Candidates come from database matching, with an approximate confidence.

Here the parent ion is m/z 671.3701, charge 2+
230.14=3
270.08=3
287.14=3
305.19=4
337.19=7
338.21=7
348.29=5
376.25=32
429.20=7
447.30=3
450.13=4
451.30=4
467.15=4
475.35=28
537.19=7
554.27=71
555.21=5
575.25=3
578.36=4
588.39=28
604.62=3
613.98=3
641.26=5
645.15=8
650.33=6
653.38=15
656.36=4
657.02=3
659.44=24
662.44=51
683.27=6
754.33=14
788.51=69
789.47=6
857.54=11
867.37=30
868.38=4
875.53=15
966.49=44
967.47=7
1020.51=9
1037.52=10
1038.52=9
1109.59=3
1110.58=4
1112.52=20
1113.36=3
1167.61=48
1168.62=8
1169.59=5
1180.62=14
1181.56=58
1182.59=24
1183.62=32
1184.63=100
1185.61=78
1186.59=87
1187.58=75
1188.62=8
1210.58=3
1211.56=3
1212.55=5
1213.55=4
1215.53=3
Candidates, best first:
#1 (+304.21)-AVIAESYER 0.99
Calculated mass: 1340.7261 Da
Mass error: -0.3 ppm
Intensity explained: 46%
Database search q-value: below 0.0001
Order not fixed by the main ion series: Y7-E8
Ions assigned:
| m/z | ion |
|---|---|
| 467.15 | y3 |
| 554.27 | y4 |
| 683.27 | y5 |
| 754.33 | y6 |
| 867.37 | y7 |
| 966.49 | y8 |
| 376.25 | b1 |
| 475.35 | b2 |
| 588.39 | b3 |
| 659.44 | b4 |
| 788.51 | b5 |
| 875.53 | b6 |
| 1167.61 | b8 |
| 287.14 | y2-NH3 |
| 450.13 | y3-NH3 |
| 537.19 | y4-NH3 |
| 857.54 | b6-H2O |
| 1020.51 | b7-H2O |
| 348.29 | a1 |
| 447.30 | a2 |
| 662.44 | prec-H2O++ |
| 555.21 | y4 iso1 |
| 789.47 | b5 iso1 |
| 868.38 | y7 iso1 |
| 967.47 | y8 iso1 |
| 1168.62 | b8 iso1 |

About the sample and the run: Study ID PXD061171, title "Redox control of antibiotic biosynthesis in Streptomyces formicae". Material from Streptomyces formicae was analysed. Protein cleavage by trypsin. Mass spectrometer Orbitrap Eclipse, fragmentation CID. Fragment tolerance: 0.5 m/z.